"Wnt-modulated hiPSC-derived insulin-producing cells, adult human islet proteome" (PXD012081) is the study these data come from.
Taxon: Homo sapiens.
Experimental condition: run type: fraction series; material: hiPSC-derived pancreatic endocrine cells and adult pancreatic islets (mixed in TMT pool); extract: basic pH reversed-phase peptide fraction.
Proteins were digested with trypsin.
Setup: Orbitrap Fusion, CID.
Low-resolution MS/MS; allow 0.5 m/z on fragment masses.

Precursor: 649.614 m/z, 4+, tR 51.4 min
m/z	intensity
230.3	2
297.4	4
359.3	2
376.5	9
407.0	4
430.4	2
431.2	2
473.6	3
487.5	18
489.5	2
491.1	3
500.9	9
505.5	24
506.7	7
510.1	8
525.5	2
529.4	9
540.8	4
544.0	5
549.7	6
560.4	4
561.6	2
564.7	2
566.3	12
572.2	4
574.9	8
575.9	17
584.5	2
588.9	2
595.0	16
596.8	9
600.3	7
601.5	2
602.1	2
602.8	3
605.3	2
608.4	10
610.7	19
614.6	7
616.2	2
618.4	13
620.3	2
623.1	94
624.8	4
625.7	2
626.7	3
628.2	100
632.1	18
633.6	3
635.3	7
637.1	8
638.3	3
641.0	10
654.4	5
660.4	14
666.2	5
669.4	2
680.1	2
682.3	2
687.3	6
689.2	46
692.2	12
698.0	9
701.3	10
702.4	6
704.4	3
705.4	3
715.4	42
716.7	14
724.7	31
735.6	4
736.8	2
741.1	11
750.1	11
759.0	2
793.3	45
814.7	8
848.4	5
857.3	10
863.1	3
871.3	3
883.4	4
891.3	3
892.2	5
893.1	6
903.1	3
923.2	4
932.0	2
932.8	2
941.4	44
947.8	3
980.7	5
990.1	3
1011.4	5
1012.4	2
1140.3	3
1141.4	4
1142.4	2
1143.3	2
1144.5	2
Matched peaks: 376.5: y1 +K[TMT6plex] | 618.4: y3 +LE | 689.2: y10++ | 724.7: y11++ +A | 793.3: y12++ +H | 529.4: y12+++ | 857.3: y13++ +Q | 941.4: y15++ +PA | 628.2: y15+++ | 715.4: b5 | 574.9: b9++ | 610.7: b10++ +A | 660.4: b17+++ | 741.1: b19+++ +LE | 487.5: y2-H2O or b3-H2O | 505.5: y2 or b3 | 698.0: y17+++ or b18+++
Likeliest peptide: [TMT6plex]-TSSPIPAQHAPRPYASSLEK[TMT6plex], 0.99
Theoretical neutral mass: 2594.4222 Da
Bond coverage: 7 of 19
Source protein: E3 ubiquitin-protein ligase RNF31 (RNF31, Q96EP0)